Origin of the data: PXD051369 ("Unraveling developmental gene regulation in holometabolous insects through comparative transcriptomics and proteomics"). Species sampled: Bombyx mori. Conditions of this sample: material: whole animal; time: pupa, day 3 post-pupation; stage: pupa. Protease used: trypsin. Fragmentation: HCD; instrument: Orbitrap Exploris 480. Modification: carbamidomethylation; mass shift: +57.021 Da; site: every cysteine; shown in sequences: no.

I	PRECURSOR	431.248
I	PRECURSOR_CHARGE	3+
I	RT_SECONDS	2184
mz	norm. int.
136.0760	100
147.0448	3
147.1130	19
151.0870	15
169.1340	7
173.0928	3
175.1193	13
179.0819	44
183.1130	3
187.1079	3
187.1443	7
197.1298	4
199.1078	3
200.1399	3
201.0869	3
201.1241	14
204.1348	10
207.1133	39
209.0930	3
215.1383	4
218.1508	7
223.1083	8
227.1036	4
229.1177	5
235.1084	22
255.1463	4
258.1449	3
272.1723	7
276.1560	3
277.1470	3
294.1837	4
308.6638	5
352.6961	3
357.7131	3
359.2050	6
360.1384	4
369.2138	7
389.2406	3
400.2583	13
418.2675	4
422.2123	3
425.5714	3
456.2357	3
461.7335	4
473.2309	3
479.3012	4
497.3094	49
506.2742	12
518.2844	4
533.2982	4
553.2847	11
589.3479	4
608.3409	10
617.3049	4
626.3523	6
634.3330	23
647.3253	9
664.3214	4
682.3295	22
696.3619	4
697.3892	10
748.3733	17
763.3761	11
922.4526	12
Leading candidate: KLKPEYDSLAK (99%)
PTMs: none; Chemical formula: C59H98N14O18; Theoretical neutral mass: 1290.7184 Da; Bond coverage: 6 of 10; Measured neutral mass: 1290.722 Da; Residues whose order the peaks leave open: K1-K3, P4-E5, S8-L9
Labelled peaks:
y1 +K	147.1130
y2 +A	218.1508
y4 +SL	418.2675
y5 +D	533.2982
y6 +Y	696.3619
y8 +PE	922.4526
y8^2	461.7335
y2-H2O	200.1399
y2-NH3	201.1241
y4-H2O	400.2583
y5-H2O^2	258.1449
p-NH3^3	425.5714
Y immonium	136.0760